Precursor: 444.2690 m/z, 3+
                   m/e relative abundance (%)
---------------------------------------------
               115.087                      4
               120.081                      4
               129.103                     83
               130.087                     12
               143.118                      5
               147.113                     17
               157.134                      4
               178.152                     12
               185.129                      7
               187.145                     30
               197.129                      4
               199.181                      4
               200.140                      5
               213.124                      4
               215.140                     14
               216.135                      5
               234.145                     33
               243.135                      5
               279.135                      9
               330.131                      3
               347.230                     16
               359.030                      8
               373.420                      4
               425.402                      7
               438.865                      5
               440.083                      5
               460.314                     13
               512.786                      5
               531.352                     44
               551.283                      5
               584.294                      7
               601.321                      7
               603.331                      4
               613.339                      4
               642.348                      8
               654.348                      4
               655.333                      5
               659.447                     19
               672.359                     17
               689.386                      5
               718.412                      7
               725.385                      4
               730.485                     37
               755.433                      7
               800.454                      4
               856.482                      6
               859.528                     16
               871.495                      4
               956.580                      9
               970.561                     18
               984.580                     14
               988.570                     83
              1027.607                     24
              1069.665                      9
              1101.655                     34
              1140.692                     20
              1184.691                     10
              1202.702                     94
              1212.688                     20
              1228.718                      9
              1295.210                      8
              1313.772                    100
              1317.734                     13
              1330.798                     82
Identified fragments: 147.11 is y1 +K, 234.15 is y2 +S, 347.23 is y3 +I, 460.31 is y4 +I, 531.35 is y5 +A, 659.45 is y6 +K, 730.49 is y7 +A, 859.53 is y8 +E, 988.57 is y9 +E, 1101.66 is y10 +I, 1202.70 is y11 +T, 601.32 is b5, 672.36 is b6 +A, 800.45 is b7 +K, 871.50 is b8 +A, 984.58 is b9 +I, 1184.69 is b11 +IS, 129.10 is y1-H2O, 130.09 is y1-NH3, 216.14 is y2-H2O, 970.56 is y9-H2O, 213.12 is b2-NH3, 584.29 is b5-NH3, 654.35 is b6-H2O, 655.33 is b6-NH3, 956.58 is a9, 1330.80 is precursor, 157.13 is int. AI-CO, 185.13 is int. AI, 187.15 is int. TI-CO, 197.13 is int. TI-H2O, 200.14 is int. AK, 215.14 is int. TI, 243.14 is int. IE, 330.13 is int. EEA
Candidates:
1. KTIEEAKAIISK: 99%
Modified residues: none
Monoisotopic mass: 1329.7868 Da
Precursor error: -1.2 ppm
Intensity explained: 70%
Bonds covered: 11 of 11
Species: Homo sapiens
Neutral mass: 1329.785 Da
Residues whose order the peaks leave open: none

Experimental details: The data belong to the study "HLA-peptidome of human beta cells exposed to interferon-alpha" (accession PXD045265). Sample origin: Homo sapiens. The samples were not digested with a protease. Analysis was carried out on Q Exactive HF.